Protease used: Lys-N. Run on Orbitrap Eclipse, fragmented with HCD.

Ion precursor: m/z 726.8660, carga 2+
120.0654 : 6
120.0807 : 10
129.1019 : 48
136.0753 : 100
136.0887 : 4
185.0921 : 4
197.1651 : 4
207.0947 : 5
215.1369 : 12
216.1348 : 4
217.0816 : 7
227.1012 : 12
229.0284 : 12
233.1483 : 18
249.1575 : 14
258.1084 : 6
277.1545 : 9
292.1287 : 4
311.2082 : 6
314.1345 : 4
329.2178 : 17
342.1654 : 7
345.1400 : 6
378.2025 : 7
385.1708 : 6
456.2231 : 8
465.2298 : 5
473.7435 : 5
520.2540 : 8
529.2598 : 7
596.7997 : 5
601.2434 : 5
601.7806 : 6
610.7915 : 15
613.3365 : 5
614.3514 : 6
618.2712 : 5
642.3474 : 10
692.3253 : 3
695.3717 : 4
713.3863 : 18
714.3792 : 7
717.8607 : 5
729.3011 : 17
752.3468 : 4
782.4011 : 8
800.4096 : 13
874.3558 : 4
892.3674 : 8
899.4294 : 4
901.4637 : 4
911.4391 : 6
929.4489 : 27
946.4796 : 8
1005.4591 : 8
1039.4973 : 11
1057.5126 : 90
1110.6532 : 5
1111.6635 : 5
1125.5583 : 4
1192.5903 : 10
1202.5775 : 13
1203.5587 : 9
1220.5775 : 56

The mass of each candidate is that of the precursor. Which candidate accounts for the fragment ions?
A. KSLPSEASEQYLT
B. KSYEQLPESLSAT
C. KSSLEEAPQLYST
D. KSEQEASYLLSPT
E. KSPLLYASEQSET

Answer: A, KSLPSEASEQYLT. Totals of matched b and y ions: 13 for A, 2 for B, 3 for C, 2 for D and 2 for E.

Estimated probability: 0.99
Identified fragments:
y1 120.0654
imm(Y) 136.0753
int(PS) 185.0921
y2-H2O 215.1369
b2 216.1348
int(SE) 217.0816
y2 233.1483
int(YL-CO) 249.1575
int(EQ) 258.1084
int(YL) 277.1545
int(QY) 292.1287
b3-H2O 311.2082
int(PSE) 314.1345
b3 329.2178
int(SEQ) 345.1400
y3-H2O 378.2025
int(PSEA) 385.1708
b9-H2O++ 456.2231
b9++ 465.2298
b10-H2O++ 520.2540
b10++ 529.2598
int(PSEASE) 601.2434
b11-H2O++ 601.7806
b11++ 610.7915
a6 614.3514
b6 642.3474
b7-H2O 695.3717
b7 713.3863
precursor-H2O++ 717.8607
b8-H2O 782.4011
b8 800.4096
a9 901.4637
b9-H2O 911.4391
b9 929.4489
b10-H2O 1039.4973
b10 1057.5126
b11-H2O 1202.5775
b11-NH3 1203.5587
b11 1220.5775